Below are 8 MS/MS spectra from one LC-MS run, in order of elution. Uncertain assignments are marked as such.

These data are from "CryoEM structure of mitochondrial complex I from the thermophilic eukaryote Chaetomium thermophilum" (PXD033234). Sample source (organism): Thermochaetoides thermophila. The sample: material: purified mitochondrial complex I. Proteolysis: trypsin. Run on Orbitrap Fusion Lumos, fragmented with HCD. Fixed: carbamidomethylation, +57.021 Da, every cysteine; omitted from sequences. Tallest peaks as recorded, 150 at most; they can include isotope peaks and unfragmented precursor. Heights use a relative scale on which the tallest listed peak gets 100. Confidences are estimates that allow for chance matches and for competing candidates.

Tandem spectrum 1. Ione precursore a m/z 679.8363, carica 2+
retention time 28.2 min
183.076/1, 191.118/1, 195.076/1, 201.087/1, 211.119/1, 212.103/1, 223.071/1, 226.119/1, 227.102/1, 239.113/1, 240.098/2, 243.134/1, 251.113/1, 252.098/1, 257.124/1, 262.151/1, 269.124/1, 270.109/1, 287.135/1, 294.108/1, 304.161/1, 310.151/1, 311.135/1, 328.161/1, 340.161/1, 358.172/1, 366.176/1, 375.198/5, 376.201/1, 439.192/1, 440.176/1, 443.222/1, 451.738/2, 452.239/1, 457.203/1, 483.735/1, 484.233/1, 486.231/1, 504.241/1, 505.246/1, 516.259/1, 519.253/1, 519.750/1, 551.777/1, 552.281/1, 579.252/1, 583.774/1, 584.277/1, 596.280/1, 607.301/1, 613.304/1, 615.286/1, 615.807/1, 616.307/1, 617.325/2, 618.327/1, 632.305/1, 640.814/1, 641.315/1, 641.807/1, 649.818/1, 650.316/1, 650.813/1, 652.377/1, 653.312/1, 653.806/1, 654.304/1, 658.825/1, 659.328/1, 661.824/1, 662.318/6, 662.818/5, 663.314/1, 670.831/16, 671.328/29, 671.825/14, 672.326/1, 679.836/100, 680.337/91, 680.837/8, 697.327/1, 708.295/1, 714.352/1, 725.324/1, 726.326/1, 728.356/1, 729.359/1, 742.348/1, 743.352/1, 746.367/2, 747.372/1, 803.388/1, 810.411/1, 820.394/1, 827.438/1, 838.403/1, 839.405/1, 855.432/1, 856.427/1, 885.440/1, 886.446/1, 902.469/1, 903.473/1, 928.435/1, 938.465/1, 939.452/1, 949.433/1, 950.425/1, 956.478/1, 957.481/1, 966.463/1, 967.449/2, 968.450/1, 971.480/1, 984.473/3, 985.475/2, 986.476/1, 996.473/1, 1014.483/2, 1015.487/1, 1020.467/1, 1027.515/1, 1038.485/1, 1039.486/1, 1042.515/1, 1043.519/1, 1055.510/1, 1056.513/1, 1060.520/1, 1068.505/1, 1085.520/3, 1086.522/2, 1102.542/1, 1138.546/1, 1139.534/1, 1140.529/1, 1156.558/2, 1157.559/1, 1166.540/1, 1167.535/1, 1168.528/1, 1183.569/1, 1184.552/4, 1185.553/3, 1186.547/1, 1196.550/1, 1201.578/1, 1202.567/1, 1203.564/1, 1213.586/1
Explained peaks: 304.161 y2, 375.198 y3, 504.241 y4, 617.325 y5, 746.367 y6, 902.469 y7, 451.738 y7++, 516.259 y8++, 1102.542 y9, 551.777 y9++, 615.807 y10++, 257.124 b2, 328.161 b3, 457.203 b4, 613.304 b5, 742.348 b6, 855.432 b7, 984.473 b8, 1055.510 b9, 1184.552 b10, 287.135 y2-NH3, 358.172 y3-NH3, 486.231 y4-H2O, 728.356 y6-H2O, 885.440 y7-NH3, 443.222 y7-NH3++, 1014.483 y8-NH3, 1085.520 y9-NH3, 1213.586 y10-NH3, 239.113 b2-H2O, 240.098 b2-NH3, 310.151 b3-H2O, 311.135 b3-NH3, 439.192 b4-H2O, 440.176 b4-NH3, 596.280 b5-NH3, 725.324 b6-NH3, 838.403 b7-NH3, 966.463 b8-H2O, 967.449 b8-NH3, 483.735 b8-H2O++, 1038.485 b9-NH3, 519.253 b9-H2O++, 1166.540 b10-H2O, 1167.535 b10-NH3, 583.774 b10-H2O++, 714.352 a6, 827.438 a7, 956.478 a8, 1027.515 a9, 1156.558 a10, 670.831 p-H2O++, 671.328 p-NH3++, 679.836 p++, 183.076 internal-AE-H2O, 201.087 internal-AE, 243.134 internal-EL, 376.201 y3 isotope, 452.239 y7++ isotope, 484.233 b8-H2O++ isotope, 505.246 y4 isotope, 519.750 b9-H2O++ isotope, 552.281 y9++ isotope, 584.277 b10-H2O++ isotope, 616.307 y10++ isotope, 618.327 y5 isotope, 671.825 p-NH3++ isotope, 672.326 p-NH3++ 2nd isotope, 680.337 p++ isotope, 680.837 p++ 2nd isotope, 726.326 b6-NH3 isotope, 729.359 y6-H2O isotope, 743.352 b6 isotope, 747.372 y6 isotope, 839.405 b7-NH3 isotope, 886.446 y7-NH3 isotope, 903.473 y7 isotope, 957.481 a8 isotope, 968.450 b8-NH3 isotope, 985.475 b8 isotope, 986.476 b8 2nd isotope, 1015.487 y8-NH3 isotope, 1039.486 b9-NH3 isotope, 1056.513 b9 isotope, 1086.522 y9-NH3 isotope, 1157.559 a10 isotope, 1185.553 b10 isotope, 1186.547 b10 2nd isotope
Sequence: QQAERELEAER
Assignment confidence: 99%
Molecular formula: C54H91N19O22
Error: -0.4 ppm
Explained intensity: 90%
Bond coverage: 10 of 10
Measured neutral mass: 1357.658 Da

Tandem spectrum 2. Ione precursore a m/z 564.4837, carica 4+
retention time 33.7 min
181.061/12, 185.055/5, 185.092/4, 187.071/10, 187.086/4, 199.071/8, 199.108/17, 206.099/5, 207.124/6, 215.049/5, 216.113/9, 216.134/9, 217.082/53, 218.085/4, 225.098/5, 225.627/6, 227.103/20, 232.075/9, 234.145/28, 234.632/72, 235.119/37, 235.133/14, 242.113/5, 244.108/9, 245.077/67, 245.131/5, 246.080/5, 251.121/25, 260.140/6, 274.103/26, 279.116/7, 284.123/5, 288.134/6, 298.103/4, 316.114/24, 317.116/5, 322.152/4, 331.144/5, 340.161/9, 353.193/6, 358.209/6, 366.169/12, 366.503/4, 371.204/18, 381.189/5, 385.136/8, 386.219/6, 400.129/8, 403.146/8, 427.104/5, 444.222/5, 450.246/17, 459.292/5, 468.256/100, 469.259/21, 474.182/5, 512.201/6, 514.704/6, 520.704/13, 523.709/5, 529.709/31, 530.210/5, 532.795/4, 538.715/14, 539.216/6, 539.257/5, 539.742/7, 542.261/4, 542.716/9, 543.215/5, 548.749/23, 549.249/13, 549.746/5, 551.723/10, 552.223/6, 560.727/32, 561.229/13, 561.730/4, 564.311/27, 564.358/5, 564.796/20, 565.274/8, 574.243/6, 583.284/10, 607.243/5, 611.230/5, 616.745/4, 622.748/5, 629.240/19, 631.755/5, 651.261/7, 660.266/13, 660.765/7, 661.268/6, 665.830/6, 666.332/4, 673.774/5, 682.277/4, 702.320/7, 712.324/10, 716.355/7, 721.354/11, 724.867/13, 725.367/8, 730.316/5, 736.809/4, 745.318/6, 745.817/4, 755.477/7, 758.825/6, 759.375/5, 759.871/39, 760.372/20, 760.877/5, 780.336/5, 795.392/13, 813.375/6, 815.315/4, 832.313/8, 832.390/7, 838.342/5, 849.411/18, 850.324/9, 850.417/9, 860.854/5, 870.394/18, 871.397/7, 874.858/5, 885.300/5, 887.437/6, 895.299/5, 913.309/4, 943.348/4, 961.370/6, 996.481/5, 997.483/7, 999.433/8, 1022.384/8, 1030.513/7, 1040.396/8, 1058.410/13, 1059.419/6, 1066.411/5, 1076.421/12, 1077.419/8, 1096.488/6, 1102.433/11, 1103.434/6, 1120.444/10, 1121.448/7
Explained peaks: 234.145 y2, 371.204 y3, 468.256 y4, 234.632 y4++, 583.284 y5, 712.324 y6, 813.375 y7, 870.394 y8, 512.201 y9++, 1120.444 y10, 560.727 y10++, 274.103 b3, 403.146 b4, 474.182 b5, 216.134 y2-H2O, 353.193 y3-H2O, 450.246 y4-H2O, 225.627 y4-H2O++, 1102.433 y10-H2O, 551.723 y10-H2O++, 385.136 b4-H2O, 298.103 internal-ADE-H2O, 316.114 internal-ADE, 322.152 internal-PHS, 235.133 y4++ isotope, 317.116 internal-ADE isotope, 469.259 y4 isotope, 552.223 y10-H2O++ isotope, 561.229 y10++ isotope, 561.730 y10++ 2nd isotope, 871.397 y8 isotope, 1103.434 y10-H2O isotope, 1121.448 y10 isotope
Sequence: SADEACTLTWPEGTEDPHSK plus an aluminium ion in place of three protons (+23.958 Da), site not determined
Assignment confidence: 90%
Measured neutral mass: 2253.906 Da

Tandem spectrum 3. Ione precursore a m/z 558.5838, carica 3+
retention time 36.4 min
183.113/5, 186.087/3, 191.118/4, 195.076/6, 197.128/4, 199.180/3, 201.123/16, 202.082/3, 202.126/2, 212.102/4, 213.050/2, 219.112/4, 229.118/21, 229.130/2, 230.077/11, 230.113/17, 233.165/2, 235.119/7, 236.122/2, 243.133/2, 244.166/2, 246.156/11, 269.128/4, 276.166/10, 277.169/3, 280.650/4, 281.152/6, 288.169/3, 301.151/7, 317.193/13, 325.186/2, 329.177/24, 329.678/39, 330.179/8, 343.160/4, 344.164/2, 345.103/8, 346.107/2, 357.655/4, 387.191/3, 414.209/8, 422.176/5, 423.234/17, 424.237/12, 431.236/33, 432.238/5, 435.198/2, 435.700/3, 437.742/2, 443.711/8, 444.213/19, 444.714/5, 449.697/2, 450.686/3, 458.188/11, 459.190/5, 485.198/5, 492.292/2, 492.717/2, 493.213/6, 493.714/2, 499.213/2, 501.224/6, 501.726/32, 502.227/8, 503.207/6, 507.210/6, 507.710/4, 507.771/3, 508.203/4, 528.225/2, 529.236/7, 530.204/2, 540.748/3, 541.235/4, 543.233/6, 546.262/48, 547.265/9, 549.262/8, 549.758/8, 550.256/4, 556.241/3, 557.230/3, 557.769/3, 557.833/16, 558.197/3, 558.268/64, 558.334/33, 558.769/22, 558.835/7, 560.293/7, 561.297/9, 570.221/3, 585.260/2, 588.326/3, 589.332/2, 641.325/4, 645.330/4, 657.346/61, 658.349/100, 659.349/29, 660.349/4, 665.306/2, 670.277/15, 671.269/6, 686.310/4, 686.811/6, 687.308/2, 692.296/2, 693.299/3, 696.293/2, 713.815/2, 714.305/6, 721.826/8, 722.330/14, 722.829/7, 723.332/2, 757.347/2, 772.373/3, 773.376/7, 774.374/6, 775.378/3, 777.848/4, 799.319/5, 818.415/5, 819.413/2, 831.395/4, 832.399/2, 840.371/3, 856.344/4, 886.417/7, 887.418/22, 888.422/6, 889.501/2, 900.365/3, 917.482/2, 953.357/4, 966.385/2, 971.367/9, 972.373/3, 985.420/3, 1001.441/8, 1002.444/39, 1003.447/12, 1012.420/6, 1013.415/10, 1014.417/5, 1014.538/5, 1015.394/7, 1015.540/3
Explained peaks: 246.156 y2, 317.193 y3, 431.236 y4, 546.262 y5, 831.395 y8, 230.113 b2, 301.151 b3, 561.297 b5, 714.305 b6, 900.365 b8, 1015.394 b9, 229.130 y2-NH3, 414.209 y4-NH3, 529.236 y5-NH3, 757.347 y7-NH3, 713.815 y13-H2O++, 777.848 y14-H2O++, 212.102 b2-H2O, 696.293 b6-H2O, 686.310 a6, 343.160 internal-LDN, 458.188 internal-DLDN, 485.198 internal-AFLE[Cation:Al], 432.238 y4 isotope, 459.190 internal-DLDN isotope, 547.265 y5 isotope, 687.308 a6 isotope, 832.399 y8 isotope
Sequence: TQAFLEEGDLDNAAR and an aluminium ion in place of three protons (+23.958 Da), position not fixed by the fragments
Assignment confidence: 90%
Measured neutral mass: 1672.730 Da

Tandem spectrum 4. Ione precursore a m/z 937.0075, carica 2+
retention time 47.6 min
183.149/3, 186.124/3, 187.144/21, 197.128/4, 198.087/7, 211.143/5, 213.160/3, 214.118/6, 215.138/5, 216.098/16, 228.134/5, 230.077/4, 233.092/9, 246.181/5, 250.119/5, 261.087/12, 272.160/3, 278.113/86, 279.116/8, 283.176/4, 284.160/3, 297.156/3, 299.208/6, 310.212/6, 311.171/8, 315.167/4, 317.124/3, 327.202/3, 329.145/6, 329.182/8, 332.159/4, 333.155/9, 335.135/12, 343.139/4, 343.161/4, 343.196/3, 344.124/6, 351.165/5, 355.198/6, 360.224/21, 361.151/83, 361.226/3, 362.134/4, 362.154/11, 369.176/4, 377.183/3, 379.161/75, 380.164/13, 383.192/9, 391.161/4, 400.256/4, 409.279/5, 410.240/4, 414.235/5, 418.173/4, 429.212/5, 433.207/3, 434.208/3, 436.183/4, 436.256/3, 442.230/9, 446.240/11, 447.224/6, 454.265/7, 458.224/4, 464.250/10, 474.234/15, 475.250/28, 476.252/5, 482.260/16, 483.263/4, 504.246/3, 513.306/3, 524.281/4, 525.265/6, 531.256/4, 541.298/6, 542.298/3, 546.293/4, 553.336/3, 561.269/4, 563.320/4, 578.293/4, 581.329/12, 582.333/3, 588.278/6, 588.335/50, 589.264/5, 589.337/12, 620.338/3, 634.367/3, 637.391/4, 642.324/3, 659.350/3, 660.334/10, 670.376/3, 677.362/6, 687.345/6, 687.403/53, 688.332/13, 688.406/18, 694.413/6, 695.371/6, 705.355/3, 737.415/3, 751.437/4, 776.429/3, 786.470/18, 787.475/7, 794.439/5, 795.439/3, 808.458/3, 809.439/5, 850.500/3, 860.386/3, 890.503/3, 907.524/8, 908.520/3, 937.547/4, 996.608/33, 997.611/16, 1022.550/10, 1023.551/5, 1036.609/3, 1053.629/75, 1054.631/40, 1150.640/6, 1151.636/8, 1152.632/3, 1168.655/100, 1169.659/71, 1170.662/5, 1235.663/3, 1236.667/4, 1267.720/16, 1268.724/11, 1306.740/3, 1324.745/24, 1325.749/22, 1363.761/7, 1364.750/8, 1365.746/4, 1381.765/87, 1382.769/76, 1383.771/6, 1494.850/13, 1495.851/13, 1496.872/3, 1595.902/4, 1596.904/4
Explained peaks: 246.181 y2, 360.224 y3, 475.250 y4, 588.335 y5, 687.403 y6, 786.470 y7, 996.608 y9, 1053.629 y10, 1168.655 y11, 1267.720 y12, 634.367 y12++, 1324.745 y13, 1381.765 y14, 1494.850 y15, 1595.902 y16, 278.113 b2, 379.161 b3, 705.355 b7, 343.196 y3-NH3, 458.224 y4-NH3, 670.376 y6-NH3, 1036.609 y10-NH3, 1150.640 y11-H2O, 1151.636 y11-NH3, 1306.740 y13-H2O, 1363.761 y14-H2O, 1364.750 y14-NH3, 261.087 b2-NH3, 361.151 b3-H2O, 362.134 b3-NH3, 474.234 b4-H2O, 531.256 b5-H2O, 588.278 b6-H2O, 589.264 b6-NH3, 687.345 b7-H2O, 688.332 b7-NH3, 250.119 a2, 351.165 a3, 677.362 a7, 183.149 internal-PL-CO, 186.124 internal-NV-CO, 187.144 internal-TI-CO, 197.128 internal-TI-H2O, 198.087 internal-NT-H2O, 211.143 internal-PL, 213.160 internal-LV, 214.118 internal-NV, 215.138 internal-TI, 216.098 internal-NT, 228.134 internal-IGG, 230.077 internal-DN, 272.160 internal-TIG, 310.212 internal-PLV, 311.171 internal-NTI-H2O, 327.202 internal-IGGV, 329.145 internal-DNV, 329.182 internal-NTI, 343.161 internal-LDN, 369.176 internal-VN[Deamidated]GP, 383.192 internal-N[Deamidated]GPL, 409.279 internal-PLVV, 442.230 internal-VLDN, 637.391 internal-PLVVLD, 279.116 b2 isotope, 361.226 y3 isotope, 362.154 b3-H2O isotope, 380.164 b3 isotope, 476.252 y4 isotope, 589.337 y5 isotope, 688.406 y6 isotope, 787.475 y7 isotope, 997.611 y9 isotope, 1054.631 y10 isotope, 1152.632 y11-NH3 isotope, 1169.659 y11 isotope, 1170.662 y11 2nd isotope, 1268.724 y12 isotope, 1325.749 y13 isotope, 1365.746 y14-NH3 isotope, 1382.769 y14 isotope, 1383.771 y14 2nd isotope, 1495.851 y15 isotope, 1596.904 y16 isotope
Sequence: YNTIGGVN[Deamidated]GPLVVLDNVK
Assignment confidence: 99%
Molecular formula: C84H137N21O27
Error: +0.6 ppm
Explained intensity: 81%
Bond coverage: 14 of 17
Measured neutral mass: 1872.000 Da

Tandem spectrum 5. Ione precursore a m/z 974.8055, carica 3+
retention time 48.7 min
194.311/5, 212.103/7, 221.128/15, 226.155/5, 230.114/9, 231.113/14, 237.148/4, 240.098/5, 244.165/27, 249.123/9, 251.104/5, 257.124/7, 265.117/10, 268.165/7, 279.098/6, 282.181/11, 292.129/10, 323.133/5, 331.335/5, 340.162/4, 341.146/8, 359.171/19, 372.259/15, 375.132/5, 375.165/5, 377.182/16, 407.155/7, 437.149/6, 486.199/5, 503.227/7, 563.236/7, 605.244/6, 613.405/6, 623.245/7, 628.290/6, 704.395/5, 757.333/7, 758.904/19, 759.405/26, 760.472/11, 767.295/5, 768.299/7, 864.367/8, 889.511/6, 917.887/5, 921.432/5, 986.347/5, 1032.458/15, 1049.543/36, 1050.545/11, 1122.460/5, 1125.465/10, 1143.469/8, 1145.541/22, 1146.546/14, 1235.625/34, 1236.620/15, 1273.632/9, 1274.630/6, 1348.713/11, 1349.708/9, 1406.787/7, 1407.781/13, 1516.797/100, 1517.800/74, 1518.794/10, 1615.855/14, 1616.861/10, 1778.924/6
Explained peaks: 244.165 y2, 372.259 y3, 613.405 y5, 760.472 y6, 889.511 y7, 1049.543 y8, 1235.625 y9, 1348.713 y10, 1516.797 y12, 758.904 y12++, 1615.855 y13, 1778.924 y14, 249.123 b2, 377.182 b3, 623.245 b5, 1143.469 b9, 226.155 y2-H2O, 231.113 b2-H2O, 359.171 b3-H2O, 605.244 b5-H2O, 768.299 b6-H2O, 1125.465 b9-H2O, 221.128 a2, 212.103 internal-TQ-H2O, 230.114 internal-TQ, 251.104 internal-DY-CO, 257.124 internal-QQ, 265.117 internal-TY, 268.165 internal-VPA, 279.098 internal-DY, 282.181 internal-PAL, 292.129 internal-YQ, 375.132 internal-QMD, 407.155 internal-DYQ, 437.149 internal-CEF, 628.290 internal-PALWC, 757.333 internal-PALWCE, 759.405 y12++ isotope, 1050.545 y8 isotope, 1236.620 y9 isotope, 1349.708 y10 isotope, 1517.800 y12 isotope, 1518.794 y12 2nd isotope, 1616.861 y13 isotope
Sequence: FTQMDYQQTYVPALWCEFQIKPK at M+1
Assignment confidence: 99%
Molecular formula: C136H197N31O37S2
Explained intensity: 78%
Bond coverage: 14 of 22
Measured neutral mass: 2921.395 Da (M+1 peak)

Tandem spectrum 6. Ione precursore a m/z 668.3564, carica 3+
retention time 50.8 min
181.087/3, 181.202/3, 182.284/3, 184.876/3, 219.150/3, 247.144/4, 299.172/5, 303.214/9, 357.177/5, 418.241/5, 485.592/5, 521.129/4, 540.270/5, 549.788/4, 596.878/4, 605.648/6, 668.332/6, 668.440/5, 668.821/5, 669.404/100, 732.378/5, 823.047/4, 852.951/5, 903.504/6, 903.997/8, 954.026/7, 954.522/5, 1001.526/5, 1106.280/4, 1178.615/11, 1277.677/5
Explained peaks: 303.214 y2, 418.241 y3, 540.270 y8++, 1178.615 y9, 1277.677 y10, 732.378 y12++, 852.951 y15++, 299.172 b3, 357.177 internal-AAVD
Sequence: GIQAAVDAVVEYLQQN[Deamidated]KR
Assignment confidence: 90%
Molecular formula: C87H143N25O29
Error: -0.5 ppm
Explained intensity: 22%
Bond coverage: 7 of 17
Measured neutral mass: 2002.047 Da

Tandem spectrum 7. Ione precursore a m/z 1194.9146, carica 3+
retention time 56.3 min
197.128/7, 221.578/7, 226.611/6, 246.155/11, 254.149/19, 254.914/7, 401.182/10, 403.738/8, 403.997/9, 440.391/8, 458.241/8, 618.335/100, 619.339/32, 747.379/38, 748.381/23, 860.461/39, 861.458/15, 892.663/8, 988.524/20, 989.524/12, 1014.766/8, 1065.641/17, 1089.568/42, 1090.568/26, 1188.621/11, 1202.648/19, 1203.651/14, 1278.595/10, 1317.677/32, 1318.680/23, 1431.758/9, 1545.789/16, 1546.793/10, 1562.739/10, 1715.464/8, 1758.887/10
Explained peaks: 246.155 y2, 618.335 y5, 747.379 y6, 860.461 y7, 988.524 y8, 1089.568 y9, 1202.648 y10, 1317.677 y11, 1545.789 y13, 1758.887 y16, 1562.739 y27++, 458.241 b4, 254.149 b3-H2O, 401.182 internal-VWD, 619.339 y5 isotope, 748.381 y6 isotope, 861.458 y7 isotope, 989.524 y8 isotope, 1090.568 y9 isotope, 1203.651 y10 isotope, 1318.680 y11 isotope, 1546.793 y13 isotope
Sequence: ATVWDWDFADKPDYLGGVDIDLTQLEPFQAR at M+1
Assignment confidence: 90%
Molecular formula: C165H237N39O51
Explained intensity: 81%
Bond coverage: 11 of 30
Measured neutral mass: 3581.722 Da (M+1 peak)

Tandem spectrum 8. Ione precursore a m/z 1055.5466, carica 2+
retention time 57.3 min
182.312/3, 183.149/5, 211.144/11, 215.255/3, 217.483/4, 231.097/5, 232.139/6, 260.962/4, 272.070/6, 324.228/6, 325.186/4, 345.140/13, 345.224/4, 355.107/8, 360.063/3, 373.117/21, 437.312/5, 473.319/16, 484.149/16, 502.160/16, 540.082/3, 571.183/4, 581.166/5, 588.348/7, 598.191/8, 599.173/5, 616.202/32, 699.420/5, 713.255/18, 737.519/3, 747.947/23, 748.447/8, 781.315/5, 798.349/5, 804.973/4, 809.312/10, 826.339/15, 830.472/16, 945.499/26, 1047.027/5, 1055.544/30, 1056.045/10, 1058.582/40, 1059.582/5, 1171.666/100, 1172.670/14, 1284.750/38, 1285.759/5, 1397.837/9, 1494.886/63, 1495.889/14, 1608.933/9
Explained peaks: 232.139 y2, 345.224 y3, 473.319 y4, 588.348 y5, 830.472 y7, 945.499 y8, 1058.582 y9, 1171.666 y10, 1284.750 y11, 1397.837 y12, 699.420 y12++, 1494.886 y13, 747.947 y13++, 1608.933 y14, 804.973 y14++, 272.070 b2, 373.117 b3, 502.160 b4, 616.202 b5, 713.255 b6, 826.339 b7, 355.107 b3-H2O, 484.149 b4-H2O, 598.191 b5-H2O, 599.173 b5-NH3, 809.312 b7-NH3, 798.349 a7, 1047.027 p-NH3++, 1055.544 p++, 183.149 internal-PL-CO, 211.144 internal-PL, 231.097 internal-TE, 324.228 internal-PLI, 325.186 internal-NPL, 345.140 internal-TEN, 437.312 internal-PLIL, 748.447 y13++ isotope, 1056.045 p++ isotope, 1059.582 y9 isotope, 1172.670 y10 isotope, 1285.759 y11 isotope, 1495.889 y13 isotope
Sequence: CQ[Ammonia-loss]TENPLILIDEIDKLGR
Assignment confidence: 75%
Measured neutral mass: 2109.079 Da